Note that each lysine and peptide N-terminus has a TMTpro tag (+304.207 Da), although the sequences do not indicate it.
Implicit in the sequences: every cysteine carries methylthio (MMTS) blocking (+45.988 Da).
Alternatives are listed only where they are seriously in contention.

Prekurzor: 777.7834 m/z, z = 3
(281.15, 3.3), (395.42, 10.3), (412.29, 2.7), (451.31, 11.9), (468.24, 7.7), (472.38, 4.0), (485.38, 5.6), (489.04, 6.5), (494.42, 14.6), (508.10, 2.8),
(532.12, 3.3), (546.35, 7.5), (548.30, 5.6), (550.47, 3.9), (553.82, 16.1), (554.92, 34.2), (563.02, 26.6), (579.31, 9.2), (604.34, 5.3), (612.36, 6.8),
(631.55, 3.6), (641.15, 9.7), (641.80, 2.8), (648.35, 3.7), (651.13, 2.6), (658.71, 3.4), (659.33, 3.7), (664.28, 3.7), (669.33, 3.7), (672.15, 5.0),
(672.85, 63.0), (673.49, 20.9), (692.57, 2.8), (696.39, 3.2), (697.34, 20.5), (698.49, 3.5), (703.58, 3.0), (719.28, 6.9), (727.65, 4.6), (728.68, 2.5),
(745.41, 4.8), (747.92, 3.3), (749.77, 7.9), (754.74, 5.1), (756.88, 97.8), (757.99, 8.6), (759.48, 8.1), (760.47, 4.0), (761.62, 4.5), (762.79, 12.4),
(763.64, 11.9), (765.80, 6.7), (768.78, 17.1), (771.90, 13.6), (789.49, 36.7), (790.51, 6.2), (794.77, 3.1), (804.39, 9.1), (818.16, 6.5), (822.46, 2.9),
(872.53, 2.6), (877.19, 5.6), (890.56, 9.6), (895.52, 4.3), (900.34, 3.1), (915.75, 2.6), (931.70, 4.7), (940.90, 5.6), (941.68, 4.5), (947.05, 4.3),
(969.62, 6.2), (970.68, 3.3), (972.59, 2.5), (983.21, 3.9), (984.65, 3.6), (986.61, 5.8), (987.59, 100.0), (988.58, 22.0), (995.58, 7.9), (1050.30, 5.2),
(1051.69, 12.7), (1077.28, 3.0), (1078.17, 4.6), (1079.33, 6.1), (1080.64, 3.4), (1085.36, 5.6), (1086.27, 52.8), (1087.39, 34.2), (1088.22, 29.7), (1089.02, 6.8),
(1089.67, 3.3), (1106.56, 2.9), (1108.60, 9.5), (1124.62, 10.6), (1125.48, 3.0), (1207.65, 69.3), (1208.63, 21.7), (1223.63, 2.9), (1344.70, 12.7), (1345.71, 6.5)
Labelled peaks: y4(2+) = 395.42; y1 = 451.31; y6(2+) = 494.42; b8(2+) = 554.92; y7(2+) = 563.02; y2 = 579.31; y8(2+) = 612.36; b10(2+) = 672.85; y3 = 692.57; b4 = 697.34; b4 isotope = 698.49; y4 = 789.49; y4 isotope = 790.51; y12(2+) = 818.16; y5-H2O = 872.53; y5 = 890.56; y6-H2O = 969.62; y6-H2O isotope = 970.68; y6 = 987.59; y6 isotope = 988.58; b7 = 995.58; b8 = 1108.60; y7 = 1124.62; y7 isotope = 1125.48; b9 = 1207.65; b9 isotope = 1208.63; y8 = 1223.63; b10 = 1344.70; b10 isotope = 1345.71
Match: GSTFPSNLVHPTPLQK
P(correct): 99%
Molecular formula: C94[13C]14H173N23[15N]4O29 | Explained intensity: 47% | Bond coverage: 10 of 15 | Neutral mass: 2330.328 Da

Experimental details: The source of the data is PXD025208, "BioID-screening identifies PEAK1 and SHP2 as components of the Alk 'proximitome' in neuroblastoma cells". Source organism: Homo sapiens. The protease here was trypsin. Which instrument and fragmentation? Orbitrap Fusion Lumos and CID. Low-resolution MS/MS; allow 0.5 m/z on fragment masses.